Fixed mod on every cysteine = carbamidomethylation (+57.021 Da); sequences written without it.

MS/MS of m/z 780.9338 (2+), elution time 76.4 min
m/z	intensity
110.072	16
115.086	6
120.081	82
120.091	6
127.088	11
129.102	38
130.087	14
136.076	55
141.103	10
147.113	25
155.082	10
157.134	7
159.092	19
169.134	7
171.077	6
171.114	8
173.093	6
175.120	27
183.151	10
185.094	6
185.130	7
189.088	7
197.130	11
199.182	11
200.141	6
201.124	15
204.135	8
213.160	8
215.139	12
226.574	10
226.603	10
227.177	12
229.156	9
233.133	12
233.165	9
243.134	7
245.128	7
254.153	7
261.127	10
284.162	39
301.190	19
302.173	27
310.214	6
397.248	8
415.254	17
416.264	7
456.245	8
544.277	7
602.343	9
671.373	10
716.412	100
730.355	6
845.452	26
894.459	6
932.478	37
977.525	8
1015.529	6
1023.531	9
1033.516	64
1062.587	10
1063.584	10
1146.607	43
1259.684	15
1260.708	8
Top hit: TSLLLTSGWWGLAR
Match probability: 99%
Runners-up: none
Modifications: none | Mass error: +4.5 ppm | Matched intensity: 51% | Bonds covered: 9 of 13 | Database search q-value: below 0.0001 | Protein: 7-dehydrocholesterol reductase (DWF5, Q9LDU6) | Neutral mass: 1559.853 Da
Fragment matches:
110.072	16	unknown
115.086	6	unknown
120.081	82	unknown
120.091	6	unknown
127.088	11	unknown
129.102	38	unknown
130.087	14	unknown
136.076	55	unknown
141.103	10	unknown
147.113	25	unknown
155.082	10	unknown
157.134	7	int(LA-CO)
159.092	19	immonium W
169.134	7	unknown
171.077	6	b2-H2O
171.114	8	int(GL)
173.093	6	unknown
175.120	27	y1
183.151	10	unknown
185.094	6	unknown
185.130	7	int(LA)
189.088	7	b2
197.130	11	int(LT-H2O)
199.182	11	int(LL-CO)
200.141	6	unknown
201.124	15	int(SL)
204.135	8	unknown
213.160	8	unknown
215.139	12	int(LT)
226.574	10	unknown
226.603	10	unknown
227.177	12	int(LL)
229.156	9	unknown
233.133	12	unknown
233.165	9	unknown
243.134	7	unknown
245.128	7	unknown
254.153	7	unknown
261.127	10	unknown
284.162	39	b3-H2O
301.190	19	unknown
302.173	27	b3
310.214	6	unknown
397.248	8	b4-H2O
415.254	17	b4
416.264	7	y4
456.245	8	unknown
544.277	7	unknown
602.343	9	y5
671.373	10	unknown
716.412	100	b7
730.355	6	unknown
845.452	26	y7
894.459	6	unknown
932.478	37	y8
977.525	8	unknown
1015.529	6	y9-H2O
1023.531	9	unknown
1033.516	64	y9
1062.587	10	unknown
1063.584	10	unknown
1146.607	43	y10
1259.684	15	y11
1260.708	8	unknown

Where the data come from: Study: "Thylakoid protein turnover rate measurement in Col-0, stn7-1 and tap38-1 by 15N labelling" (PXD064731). Taxonomy: Arabidopsis thaliana. Sample details: strain: Col-0; genotype: wild type; treatment: 15N metabolic labelling. Protein digestion was performed with trypsin. The instrument in this experiment was Orbitrap Exploris 240; ions were fragmented by HCD.